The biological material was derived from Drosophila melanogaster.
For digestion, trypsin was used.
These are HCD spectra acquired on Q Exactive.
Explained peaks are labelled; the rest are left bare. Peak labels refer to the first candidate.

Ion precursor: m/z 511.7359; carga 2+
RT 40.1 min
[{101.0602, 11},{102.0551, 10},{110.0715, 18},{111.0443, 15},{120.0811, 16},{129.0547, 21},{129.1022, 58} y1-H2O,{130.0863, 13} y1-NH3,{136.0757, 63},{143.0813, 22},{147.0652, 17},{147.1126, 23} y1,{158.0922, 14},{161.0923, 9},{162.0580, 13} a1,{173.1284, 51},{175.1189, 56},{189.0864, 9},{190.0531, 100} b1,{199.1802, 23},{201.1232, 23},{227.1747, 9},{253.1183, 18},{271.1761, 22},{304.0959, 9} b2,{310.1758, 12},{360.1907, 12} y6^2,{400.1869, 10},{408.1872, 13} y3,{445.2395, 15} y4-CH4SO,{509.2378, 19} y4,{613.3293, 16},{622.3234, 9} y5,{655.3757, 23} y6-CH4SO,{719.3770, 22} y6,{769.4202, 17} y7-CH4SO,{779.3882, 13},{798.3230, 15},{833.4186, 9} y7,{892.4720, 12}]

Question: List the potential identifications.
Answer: [Acetyl]-M[Oxidation]NPLTNM[Oxidation]K
Estimated confidence: 99%
Lower-ranked matches: nothing close

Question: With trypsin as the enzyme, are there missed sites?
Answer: No site was missed.

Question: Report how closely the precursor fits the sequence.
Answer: Compared with the calculated m/z (511.7359), the error amounts to 0.0 ppm.

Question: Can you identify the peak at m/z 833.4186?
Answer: m/z 833.4186 represents y7, namely the last 7 residues (NPLTNMK), charge 1+.